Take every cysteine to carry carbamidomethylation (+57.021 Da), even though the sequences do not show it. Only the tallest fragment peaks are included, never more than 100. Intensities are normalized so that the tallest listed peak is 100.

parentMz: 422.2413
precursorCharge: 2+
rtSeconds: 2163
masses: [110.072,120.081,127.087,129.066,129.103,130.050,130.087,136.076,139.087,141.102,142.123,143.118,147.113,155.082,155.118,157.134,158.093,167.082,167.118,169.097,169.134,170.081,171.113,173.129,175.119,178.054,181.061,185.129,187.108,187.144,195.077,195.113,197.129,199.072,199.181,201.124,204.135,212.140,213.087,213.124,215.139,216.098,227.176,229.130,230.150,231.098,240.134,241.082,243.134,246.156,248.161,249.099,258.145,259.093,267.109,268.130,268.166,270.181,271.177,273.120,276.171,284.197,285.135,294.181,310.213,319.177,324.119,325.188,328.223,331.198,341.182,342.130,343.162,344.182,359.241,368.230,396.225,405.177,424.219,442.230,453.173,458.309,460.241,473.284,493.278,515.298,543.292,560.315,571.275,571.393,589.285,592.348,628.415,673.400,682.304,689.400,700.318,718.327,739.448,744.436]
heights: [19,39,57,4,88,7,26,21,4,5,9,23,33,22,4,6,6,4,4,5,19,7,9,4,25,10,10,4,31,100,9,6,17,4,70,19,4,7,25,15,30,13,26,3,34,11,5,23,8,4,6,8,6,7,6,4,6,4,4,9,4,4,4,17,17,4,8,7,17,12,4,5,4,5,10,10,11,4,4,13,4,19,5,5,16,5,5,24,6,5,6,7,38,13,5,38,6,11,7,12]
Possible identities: {"GPPVAGAFK": "99%"}
Modified residues: none
Precursor mass error: +3.6 ppm
Intensity explained: 25%
Cleavages seen: 5 of 8
From protein: Parkin coregulated gene protein homolog (Pacrg, Q9DAK2)
Taxon: Mus musculus
Measured neutral mass: 842.468 Da
Residues the ladder does not order: G1-P2, A5-A7
Explained peaks: 129.103 y1-H2O, 127.087 a2, 120.081 imm. F, 689.400 y7, 147.113 y1, 130.087 y1-NH3, 155.082 b2, 294.181 y2, 493.278 y5, 592.348 y6, 276.171 y2-H2O
Further peaks fit a co-eluting peptide: SQGIVLAR [z=2] - 175.119 y1, 216.098 b2, 246.156 y2, 273.120 b3, 359.241 y3, 458.309 y4, 571.393 y5, 628.415 y6

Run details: Biological source: Mus musculus. AT2 cells isolated, proteins extracted by MPLEx, reduced, alkylated, trypsin digested, C18 desalted; nanoLC (70 cm C18) on Q Exactive HF-X, data-dependent HCD, label-free. Sample conditions: strain: C57BL/6J; material: isolated lung alveolar type 2 cells; genotype: wild type (WT/CreERT). Digested with trypsin. Fragmentation by HCD.